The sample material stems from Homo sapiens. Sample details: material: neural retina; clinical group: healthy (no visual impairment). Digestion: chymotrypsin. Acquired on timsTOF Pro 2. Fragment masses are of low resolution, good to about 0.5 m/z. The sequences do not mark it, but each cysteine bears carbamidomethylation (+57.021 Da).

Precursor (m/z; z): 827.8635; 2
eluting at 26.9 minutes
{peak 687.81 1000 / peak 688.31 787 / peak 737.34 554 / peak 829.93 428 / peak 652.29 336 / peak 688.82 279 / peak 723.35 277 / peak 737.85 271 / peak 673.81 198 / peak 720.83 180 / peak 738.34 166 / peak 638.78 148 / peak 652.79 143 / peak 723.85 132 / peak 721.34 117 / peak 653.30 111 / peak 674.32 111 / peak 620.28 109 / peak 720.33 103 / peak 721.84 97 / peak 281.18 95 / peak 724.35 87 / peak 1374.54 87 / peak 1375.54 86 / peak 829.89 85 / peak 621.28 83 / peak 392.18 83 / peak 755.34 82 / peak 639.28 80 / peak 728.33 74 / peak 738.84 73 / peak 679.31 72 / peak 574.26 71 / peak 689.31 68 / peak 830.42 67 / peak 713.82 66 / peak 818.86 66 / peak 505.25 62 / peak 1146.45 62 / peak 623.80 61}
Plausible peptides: {"VEFEDPRDAEDAVY": 0.90}
Modified residues: none | Formula: C72H103N17O28 | Calculated monoisotopic mass: 1653.7158 Da | Error: -2.1 ppm | Intensity explained: 36% | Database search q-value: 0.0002 | Neutral mass: 1653.712 Da | Residues the ladder does not order: V1-E2, F3-E4, P6-D11
Ions assigned:
{peak 687.81 1000 b12^2 / peak 688.31 787 ? / peak 737.34 554 b13^2 / peak 829.93 428 ? / peak 652.29 336 b11^2 / peak 688.82 279 ? / peak 723.35 277 ? / peak 737.85 271 ? / peak 673.81 198 ? / peak 720.83 180 ? / peak 738.34 166 ? / peak 638.78 148 ? / peak 652.79 143 ? / peak 723.85 132 ? / peak 721.34 117 ? / peak 653.30 111 ? / peak 674.32 111 ? / peak 620.28 109 b5 / peak 720.33 103 ? / peak 721.84 97 ? / peak 281.18 95 y2 / peak 724.35 87 ? / peak 1374.54 87 b12 / peak 1375.54 86 b12 iso1 / peak 829.89 85 ? / peak 621.28 83 ? / peak 392.18 83 ? / peak 755.34 82 ? / peak 639.28 80 ? / peak 728.33 74 b13-H2O^2 / peak 738.84 73 ? / peak 679.31 72 ? / peak 574.26 71 ? / peak 689.31 68 ? / peak 830.42 67 ? / peak 713.82 66 y12^2 / peak 818.86 66 precursor-H2O^2 / peak 505.25 62 b4 / peak 1146.45 62 ? / peak 623.80 61 ?}